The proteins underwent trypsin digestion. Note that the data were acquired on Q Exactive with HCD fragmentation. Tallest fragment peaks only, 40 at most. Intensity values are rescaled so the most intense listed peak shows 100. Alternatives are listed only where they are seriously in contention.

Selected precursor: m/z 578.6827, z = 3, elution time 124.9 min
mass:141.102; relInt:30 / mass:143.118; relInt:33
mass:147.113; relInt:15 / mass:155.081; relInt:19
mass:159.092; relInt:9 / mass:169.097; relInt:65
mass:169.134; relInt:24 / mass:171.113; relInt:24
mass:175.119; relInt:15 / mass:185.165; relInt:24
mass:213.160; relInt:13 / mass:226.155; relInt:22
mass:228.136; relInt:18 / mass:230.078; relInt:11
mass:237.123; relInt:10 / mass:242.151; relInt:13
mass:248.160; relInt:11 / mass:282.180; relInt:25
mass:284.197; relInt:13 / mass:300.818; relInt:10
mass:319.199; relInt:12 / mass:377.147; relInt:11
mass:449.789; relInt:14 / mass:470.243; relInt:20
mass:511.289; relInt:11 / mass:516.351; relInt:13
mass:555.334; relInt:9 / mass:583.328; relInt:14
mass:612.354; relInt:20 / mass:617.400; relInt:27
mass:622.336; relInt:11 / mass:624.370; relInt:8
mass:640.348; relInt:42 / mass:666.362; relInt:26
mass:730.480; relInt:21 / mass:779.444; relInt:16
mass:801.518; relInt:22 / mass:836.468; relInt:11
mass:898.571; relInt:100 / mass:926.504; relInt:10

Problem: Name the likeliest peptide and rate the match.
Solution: PAIMGIGPVPAITGALKK 99%

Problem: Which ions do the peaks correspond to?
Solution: a2 at 141.102; internal GI-CO at 143.118; y1 at 147.113; internal GP at 155.081; b2 at 169.097; internal GI at 171.113; internal GIG at 228.136; internal GAL at 242.151; b3 at 282.180; y9^2+ at 449.789; b5 at 470.243; internal PAITGA at 511.289; y5 at 516.351; a6 at 555.334; b6 at 583.328; a7 at 612.354; y6 at 617.400; b7-H2O at 622.336; b7 at 640.348; y7 at 730.480; y8 at 801.518; b9 at 836.468; y9 at 898.571

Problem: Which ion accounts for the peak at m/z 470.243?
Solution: At m/z 470.243: b5, corresponding to the first 5 residues (PAIMG), charge 1+.

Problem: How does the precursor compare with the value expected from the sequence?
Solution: Calculation gives m/z 578.6831, hence an error of -0.6 ppm.

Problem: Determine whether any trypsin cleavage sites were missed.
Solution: 1, C-terminal to K17.

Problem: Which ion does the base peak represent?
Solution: At m/z 898.571: y9, corresponding to the last 9 residues (PAITGALKK), charge 1+.